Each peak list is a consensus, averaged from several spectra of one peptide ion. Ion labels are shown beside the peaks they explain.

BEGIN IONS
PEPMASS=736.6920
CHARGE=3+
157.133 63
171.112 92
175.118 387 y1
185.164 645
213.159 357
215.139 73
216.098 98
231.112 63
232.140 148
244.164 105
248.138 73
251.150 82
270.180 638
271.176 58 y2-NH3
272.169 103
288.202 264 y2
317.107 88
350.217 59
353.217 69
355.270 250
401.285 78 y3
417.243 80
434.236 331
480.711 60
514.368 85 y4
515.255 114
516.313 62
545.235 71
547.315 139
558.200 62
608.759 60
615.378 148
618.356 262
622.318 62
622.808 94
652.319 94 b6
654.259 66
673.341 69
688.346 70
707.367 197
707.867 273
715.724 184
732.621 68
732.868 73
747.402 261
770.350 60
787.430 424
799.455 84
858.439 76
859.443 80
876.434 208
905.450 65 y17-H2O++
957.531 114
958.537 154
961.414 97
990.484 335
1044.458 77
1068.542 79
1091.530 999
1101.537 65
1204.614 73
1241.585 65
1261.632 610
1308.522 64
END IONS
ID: WGHSAIVN[Deamidated]TSGNGDC[Carbamidomethyl]HIILR [0.60] / WGHSAIVNTSGN[Deamidated]GDC[Carbamidomethyl]HIILR [0.30]
Too few site-determining ions to place the modification firmly.
From protein: Phospho-2-dehydro-3-deoxyheptonate aldolase, Phe-sensitive (aroG, P0AB91) | Position in protein: 215-234 | Organism: Escherichia coli

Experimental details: The sample analysed here came from Escherichia coli. The fragments were produced by HCD.